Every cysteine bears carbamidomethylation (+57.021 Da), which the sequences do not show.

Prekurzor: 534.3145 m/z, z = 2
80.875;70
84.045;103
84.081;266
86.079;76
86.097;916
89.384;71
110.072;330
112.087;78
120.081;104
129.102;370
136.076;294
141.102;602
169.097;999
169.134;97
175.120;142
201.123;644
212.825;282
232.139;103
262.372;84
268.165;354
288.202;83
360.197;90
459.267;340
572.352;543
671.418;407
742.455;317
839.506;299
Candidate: DIPAVIVQGR - 99%
Modifications: none
Theoretical neutral mass: 1066.6135 Da
Mass error: +0.9 ppm
Explained intensity: 74%
Bonds covered: 8 of 9
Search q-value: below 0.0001
Observed mass: 1066.614 Da
What each peak is: 175.12 = y1; 232.14 = y2; 360.20 = y3; 459.27 = y4; 572.35 = y5; 671.42 = y6; 742.46 = y7; 839.51 = y8; 201.12 = a2; 141.10 = internal-PA-CO; 169.10 = internal-PA; 268.17 = internal-PAV; 84.05 = Imm-Q-NH3; 86.10 = Imm-L/I; 112.09 = Imm-R-NH3

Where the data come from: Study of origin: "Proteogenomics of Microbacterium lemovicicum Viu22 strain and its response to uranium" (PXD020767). The specimen is from Microbacterium sp. LEw-1055. Recorded for this sample: strain: Viu22. Proteolytic enzyme: trypsin. The experiment used Q Exactive HF as its mass spectrometer.